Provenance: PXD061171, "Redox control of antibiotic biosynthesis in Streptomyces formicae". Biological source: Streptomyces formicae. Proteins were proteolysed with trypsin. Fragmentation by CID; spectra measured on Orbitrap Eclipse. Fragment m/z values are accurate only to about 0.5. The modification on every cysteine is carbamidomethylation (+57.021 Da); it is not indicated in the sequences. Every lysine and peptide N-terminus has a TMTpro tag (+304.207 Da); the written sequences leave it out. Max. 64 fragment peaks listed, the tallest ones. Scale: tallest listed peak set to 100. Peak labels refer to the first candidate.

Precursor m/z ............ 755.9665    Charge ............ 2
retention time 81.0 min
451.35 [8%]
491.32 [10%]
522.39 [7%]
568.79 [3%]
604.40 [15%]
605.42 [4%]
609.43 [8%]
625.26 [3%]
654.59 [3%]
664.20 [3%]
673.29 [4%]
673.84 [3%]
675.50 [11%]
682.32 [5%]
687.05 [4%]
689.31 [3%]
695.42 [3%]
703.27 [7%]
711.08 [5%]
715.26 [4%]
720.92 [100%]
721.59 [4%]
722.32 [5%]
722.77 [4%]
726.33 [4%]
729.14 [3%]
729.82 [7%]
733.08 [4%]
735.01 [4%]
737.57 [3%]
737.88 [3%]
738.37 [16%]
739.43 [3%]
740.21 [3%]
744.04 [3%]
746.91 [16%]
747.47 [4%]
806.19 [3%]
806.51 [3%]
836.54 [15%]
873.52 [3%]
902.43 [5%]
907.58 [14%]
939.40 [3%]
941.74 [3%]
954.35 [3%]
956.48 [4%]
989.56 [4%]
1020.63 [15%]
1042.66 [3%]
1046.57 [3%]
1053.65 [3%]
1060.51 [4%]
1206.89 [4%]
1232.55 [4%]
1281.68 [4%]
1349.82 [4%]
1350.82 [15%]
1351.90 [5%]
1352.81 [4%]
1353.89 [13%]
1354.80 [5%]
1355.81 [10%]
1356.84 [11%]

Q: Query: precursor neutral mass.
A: (m/z − 1.00728) × 2 = 1509.918 Da.

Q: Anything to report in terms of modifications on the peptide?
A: Nope.

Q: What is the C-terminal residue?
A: Lysine (K).

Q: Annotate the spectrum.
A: y1 +K (451.35), y2 +A (522.39), y3 +S (609.43), y6 +GGL (836.54), y7 +A (907.58), y8 +L (1020.63), b1 +W (491.32), b2 +L (604.40), b3 +A (675.50), b7 (989.56), b8-H2O (1042.66), parent-H2O++ (746.91), b2 isotope (605.42)

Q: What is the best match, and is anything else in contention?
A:
1. WLAGGLSAK, high

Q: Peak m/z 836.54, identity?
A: Identity of m/z 836.54: y6 - the last 6 residues (GGLSAK), charge 1+.

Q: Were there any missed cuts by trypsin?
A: There are none.

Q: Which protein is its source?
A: Sugar-binding protein (KY5_2806, A0A291Q8S0), residues 313 to 321.